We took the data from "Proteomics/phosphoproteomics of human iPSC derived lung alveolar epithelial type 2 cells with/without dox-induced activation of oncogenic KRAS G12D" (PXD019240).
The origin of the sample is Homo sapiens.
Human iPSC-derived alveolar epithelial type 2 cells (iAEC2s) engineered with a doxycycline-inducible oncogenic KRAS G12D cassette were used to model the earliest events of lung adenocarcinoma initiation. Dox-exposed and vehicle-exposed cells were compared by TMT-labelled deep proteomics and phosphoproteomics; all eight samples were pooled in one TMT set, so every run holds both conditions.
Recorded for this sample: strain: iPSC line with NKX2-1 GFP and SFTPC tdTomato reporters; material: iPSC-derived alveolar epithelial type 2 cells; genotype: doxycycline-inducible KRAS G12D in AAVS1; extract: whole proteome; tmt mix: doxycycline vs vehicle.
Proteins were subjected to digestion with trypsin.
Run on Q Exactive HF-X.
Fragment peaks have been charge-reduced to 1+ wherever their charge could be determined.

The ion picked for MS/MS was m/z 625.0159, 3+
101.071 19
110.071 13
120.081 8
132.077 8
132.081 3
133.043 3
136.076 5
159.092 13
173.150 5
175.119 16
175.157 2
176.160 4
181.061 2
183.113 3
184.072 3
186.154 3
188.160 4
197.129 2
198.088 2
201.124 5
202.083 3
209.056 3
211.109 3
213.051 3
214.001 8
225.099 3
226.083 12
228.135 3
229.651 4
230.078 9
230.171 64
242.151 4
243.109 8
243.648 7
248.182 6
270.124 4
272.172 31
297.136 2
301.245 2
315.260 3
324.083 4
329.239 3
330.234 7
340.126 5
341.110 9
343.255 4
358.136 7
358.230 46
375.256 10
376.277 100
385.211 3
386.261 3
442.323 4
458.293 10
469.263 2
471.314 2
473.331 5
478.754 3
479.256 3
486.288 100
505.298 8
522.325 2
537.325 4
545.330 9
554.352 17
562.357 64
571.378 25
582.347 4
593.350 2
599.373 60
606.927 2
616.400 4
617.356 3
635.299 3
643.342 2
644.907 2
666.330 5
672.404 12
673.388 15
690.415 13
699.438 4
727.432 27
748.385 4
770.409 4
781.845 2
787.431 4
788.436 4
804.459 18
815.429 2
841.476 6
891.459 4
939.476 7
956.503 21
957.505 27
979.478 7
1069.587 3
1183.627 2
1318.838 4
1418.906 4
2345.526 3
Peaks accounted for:
m/z 376.28: y1
m/z 486.29: b2
m/z 230.17: whole tag
m/z 562.36: y2
m/z 599.37: b3
m/z 358.23: b1
m/z 727.43: b4
m/z 571.38: a3
m/z 956.50: b6
m/z 101.07: Q immonium
m/z 804.46: y4
m/z 673.39: y3-NH3
m/z 690.42: y3
m/z 159.09: W immonium
m/z 672.40: y3-H2O
m/z 458.29: a2
m/z 230.08: internal ND
m/z 545.33: y2-NH3
m/z 243.11: internal QN
m/z 939.48: b6-NH3
m/z 330.23: a1
m/z 358.14: internal QND
m/z 841.48: b5
m/z 788.44: y4-NH3 iso1
m/z 787.43: y4-NH3
m/z 582.35: b3-NH3
m/z 242.15: internal QI
m/z 699.44: a4
m/z 228.14: internal LN
m/z 202.08: internal ND-CO
m/z 1069.59: b7
m/z 1183.63: b8
m/z 469.26: b2-NH3
Call: (+229.16)-QQIQNDLNQWK(+229.16)
Confidence in the match: secure, 99%
Modified residues: a TMT 6/10/11-plex tag on the N-terminus and a TMT 6/10/11-plex tag on K11 | Chemical formula: C77[13C]8H135N21[15N]2O24 | Calculated mass: 1872.0259 Da | Cleavages seen: 10 of 10 | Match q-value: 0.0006 | Protein match: Desmoplakin (DSP, P15924) | Order not shown by the fragments: none